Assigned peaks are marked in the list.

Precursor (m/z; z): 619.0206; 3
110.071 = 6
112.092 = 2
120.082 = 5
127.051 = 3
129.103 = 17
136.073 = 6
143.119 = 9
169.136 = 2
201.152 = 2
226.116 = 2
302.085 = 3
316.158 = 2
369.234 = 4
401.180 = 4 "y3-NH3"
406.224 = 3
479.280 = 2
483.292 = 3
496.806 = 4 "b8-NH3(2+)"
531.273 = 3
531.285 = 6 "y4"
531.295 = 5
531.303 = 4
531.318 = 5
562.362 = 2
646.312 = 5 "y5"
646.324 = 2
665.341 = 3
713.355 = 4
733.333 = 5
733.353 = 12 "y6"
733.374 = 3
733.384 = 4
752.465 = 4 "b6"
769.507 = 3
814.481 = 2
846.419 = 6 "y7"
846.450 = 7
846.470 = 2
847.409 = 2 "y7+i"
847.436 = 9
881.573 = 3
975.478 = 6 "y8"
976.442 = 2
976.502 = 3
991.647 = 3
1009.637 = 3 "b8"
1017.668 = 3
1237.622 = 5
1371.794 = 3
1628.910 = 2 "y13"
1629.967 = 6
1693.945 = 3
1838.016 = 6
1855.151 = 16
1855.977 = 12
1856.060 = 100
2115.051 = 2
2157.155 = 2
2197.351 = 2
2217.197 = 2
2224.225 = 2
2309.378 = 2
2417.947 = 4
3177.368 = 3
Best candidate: (+42.01)-ALKRIQKELSDLQRD (good, 90%)
Calculated monoisotopic mass: 1854.0323 Da
Intensity explained: 14%
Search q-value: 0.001
Protein: Ubiquitin-conjugating enzyme E2 D1 (UBE2D1, P51668)
Location: 2-16
Species: Homo sapiens

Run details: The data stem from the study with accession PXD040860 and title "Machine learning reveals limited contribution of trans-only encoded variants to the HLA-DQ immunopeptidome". The sample material stems from Homo sapiens. Conditions of this sample: run type: fraction series; strain: IHW09090; material: HLA-homozygous B lymphoblastoid cells; medium: RPMI with 15% fetal bovine serum and sodium pyruvate; extract: HLA-DQ-bound peptides (SPVL3 antibody affinity eluate); fraction: RP-HPLC fraction 25. These are peptides measured without any protease digest. The spectra were recorded on TripleTOF 5600.